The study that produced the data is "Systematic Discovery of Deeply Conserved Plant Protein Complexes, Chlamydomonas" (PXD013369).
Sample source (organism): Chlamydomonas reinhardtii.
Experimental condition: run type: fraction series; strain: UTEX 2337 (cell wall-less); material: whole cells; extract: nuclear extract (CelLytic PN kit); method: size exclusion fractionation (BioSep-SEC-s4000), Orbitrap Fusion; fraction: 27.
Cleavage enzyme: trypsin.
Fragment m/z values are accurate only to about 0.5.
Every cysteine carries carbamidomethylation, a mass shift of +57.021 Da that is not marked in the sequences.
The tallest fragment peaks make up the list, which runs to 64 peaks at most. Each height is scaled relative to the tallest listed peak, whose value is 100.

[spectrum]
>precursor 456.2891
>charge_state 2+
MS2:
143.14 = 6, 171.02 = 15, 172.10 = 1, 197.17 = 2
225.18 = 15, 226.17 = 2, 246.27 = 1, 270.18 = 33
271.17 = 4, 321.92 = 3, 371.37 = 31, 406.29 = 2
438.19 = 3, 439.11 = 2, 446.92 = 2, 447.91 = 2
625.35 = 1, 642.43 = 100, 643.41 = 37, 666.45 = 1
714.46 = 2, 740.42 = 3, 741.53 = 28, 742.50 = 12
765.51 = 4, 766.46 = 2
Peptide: GLVPWLVK
Conf.: secure
Molecular formula: C46H74N10O9
Monoisotopic mass: 910.5640 Da
Precursor error: -0.4 ppm
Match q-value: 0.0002
Species: Chlamydomonas reinhardtii
Observed mass: 910.564 Da
Peaks accounted for: [(246.27, "y2"), (642.43, "y5"), (321.92, "y5++"), (741.53, "y6"), (371.37, "y6++"), (171.02, "b2"), (270.18, "b3"), (666.45, "b6"), (765.51, "b7"), (143.14, "a2"), (643.41, "y5 iso1"), (742.50, "y6 iso1"), (766.46, "b7 iso1")]